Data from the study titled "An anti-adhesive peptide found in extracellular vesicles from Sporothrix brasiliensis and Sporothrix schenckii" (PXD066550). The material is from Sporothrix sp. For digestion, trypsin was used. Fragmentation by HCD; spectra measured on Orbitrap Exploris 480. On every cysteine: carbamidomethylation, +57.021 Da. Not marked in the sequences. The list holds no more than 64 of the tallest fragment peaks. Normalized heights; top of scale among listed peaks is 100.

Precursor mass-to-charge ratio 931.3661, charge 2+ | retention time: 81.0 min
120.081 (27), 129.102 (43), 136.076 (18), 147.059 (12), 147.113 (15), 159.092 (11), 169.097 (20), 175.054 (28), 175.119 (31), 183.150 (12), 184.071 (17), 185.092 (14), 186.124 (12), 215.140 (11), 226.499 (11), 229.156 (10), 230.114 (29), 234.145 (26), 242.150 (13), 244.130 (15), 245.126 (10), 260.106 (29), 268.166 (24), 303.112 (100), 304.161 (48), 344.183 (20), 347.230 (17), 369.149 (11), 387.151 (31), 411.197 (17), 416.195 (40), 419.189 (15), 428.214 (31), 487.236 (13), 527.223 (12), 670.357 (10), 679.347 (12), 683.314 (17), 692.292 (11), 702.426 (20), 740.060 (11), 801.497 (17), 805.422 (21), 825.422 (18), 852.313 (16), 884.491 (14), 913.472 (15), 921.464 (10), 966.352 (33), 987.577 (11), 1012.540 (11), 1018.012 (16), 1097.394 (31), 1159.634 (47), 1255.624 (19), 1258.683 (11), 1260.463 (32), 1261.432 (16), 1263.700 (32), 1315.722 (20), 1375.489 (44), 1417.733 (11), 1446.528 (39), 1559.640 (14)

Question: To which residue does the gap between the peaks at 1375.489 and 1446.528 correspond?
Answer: The step is 71.039; alanine (A) has residue mass 71.037 and matches it.

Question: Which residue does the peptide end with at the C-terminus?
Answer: Arginine [R].

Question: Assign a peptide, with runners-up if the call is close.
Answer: [+43.0058]-MQLADYMNCGTDDER
Posterior probability: 90%

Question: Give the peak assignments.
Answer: [(175.119, "y1"), (304.161, "y2"), (419.189, "y3"), (692.292, "y6"), (852.313, "y7"), (966.352, "y8"), (1097.394, "y9"), (1260.463, "y10"), (1375.489, "y11"), (1446.528, "y12"), (175.054, "b1"), (303.112, "b2"), (416.195, "b3"), (487.236, "b4"), (147.059, "a1"), (428.214, "int(QLAD)"), (136.076, "imm. Y")]

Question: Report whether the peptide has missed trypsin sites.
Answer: Missed cleavages: none.

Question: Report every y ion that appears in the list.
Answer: y1, y2, y3, y6, y7, y8, y9, y10, y11 and y12.

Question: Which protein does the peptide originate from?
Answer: 1,3-beta-glucanosyltransferase (GAS5, A0ABP0BGY6, Sporothrix eucalyptigena), residues 215 to 229.